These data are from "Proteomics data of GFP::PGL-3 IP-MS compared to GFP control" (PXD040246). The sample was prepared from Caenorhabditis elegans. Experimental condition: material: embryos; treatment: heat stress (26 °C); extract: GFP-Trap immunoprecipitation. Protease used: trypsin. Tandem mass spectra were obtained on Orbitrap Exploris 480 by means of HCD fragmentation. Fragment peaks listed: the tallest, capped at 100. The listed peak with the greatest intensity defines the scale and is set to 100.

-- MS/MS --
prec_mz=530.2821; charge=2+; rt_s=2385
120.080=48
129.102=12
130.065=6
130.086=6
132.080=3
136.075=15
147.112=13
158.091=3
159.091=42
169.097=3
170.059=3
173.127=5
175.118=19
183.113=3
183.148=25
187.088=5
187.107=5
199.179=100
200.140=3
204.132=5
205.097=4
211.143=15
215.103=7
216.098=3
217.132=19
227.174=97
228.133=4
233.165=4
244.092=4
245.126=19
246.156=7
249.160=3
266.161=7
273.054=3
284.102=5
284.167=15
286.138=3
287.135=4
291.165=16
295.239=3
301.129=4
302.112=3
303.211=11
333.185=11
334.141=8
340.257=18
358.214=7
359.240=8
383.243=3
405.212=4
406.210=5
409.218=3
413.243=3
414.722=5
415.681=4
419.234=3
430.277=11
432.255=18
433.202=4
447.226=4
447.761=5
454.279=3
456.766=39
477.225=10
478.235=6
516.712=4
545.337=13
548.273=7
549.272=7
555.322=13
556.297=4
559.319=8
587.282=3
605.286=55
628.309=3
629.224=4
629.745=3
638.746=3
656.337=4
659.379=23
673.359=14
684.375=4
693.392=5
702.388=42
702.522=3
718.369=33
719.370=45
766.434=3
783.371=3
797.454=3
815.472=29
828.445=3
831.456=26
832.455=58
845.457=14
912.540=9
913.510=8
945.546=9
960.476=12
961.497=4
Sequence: VDWNLVASR (confidence 0.99)
Mods: none; Chemical formula: C47H74N14O14; Precursor error: -1.2 ppm; Intensity explained: 16%; Backbone bonds with an ion: 7 of 8; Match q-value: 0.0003; Source protein: INTegrator complex Subunit homolog (ints-2, E5QCH1); Neutral mass: 1058.550 Da
Ion assignments: y1-17 158.091, immonium W 159.091, y1 175.118, a2 187.107, b2 215.103, y2-17 245.126, y3 333.185, y7-17^2 414.722, y4 432.255, y5 545.337, b5 628.309, y6 659.379, y7 845.457, y8 960.476